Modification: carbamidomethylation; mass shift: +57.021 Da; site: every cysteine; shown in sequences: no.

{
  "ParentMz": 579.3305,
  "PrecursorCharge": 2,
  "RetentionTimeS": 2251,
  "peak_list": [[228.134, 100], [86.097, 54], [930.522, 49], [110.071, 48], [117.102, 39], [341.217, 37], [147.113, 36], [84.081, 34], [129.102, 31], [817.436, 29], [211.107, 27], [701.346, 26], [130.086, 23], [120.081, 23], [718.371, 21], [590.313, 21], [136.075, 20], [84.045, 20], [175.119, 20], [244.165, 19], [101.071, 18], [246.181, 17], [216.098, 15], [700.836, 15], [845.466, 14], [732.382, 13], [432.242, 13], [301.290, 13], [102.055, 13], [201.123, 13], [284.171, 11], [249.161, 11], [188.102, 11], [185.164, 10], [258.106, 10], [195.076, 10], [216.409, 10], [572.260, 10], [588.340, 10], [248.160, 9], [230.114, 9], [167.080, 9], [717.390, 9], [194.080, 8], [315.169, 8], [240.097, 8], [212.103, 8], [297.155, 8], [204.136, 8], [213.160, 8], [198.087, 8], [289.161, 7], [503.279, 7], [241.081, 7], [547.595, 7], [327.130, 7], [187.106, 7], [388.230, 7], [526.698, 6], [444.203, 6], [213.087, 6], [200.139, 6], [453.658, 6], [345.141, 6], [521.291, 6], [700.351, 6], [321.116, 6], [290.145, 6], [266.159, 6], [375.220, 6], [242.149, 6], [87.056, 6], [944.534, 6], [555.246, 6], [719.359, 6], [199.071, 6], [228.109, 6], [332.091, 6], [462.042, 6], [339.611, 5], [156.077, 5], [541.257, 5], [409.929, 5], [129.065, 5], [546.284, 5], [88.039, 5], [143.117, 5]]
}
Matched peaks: E-H2O immonium at 84.045 | K-NH3 immonium at 84.081 | L/I immonium at 86.097 | Q immonium at 101.071 | E immonium at 102.055 | y1-H2O at 129.102 | y1-NH3 at 130.086 | y1 at 147.113 | internal-SGA-H2O at 198.087 | a2 at 200.139 | b2-NH3 at 211.107 | internal-SGA at 216.098 | b2 at 228.134 | internal-GAE-H2O at 240.097 | y2 at 246.181 | internal-GAE at 258.106 | b3 at 341.217 | internal-SGAE at 345.141 | y3 at 375.220 | y5 at 503.279 | y6 at 590.313 | y7-H2O at 700.351 | y7-NH3 at 701.346 | y7 at 718.371 | y8 at 817.436 | y9 at 930.522
Hits: {"VQLVQSGAEVK": "very high, 99%"}
PTMs: none
Calculated monoisotopic mass: 1156.6452 Da
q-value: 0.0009
Precursor neutral mass: 1156.646 Da
Termini: one end was not made by the enzyme
Stretches of unproven order: V1-Q2, G7-A8

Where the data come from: Sample source (organism): Homo sapiens. Proteolytic enzyme: trypsin. Acquired with HCD fragmentation.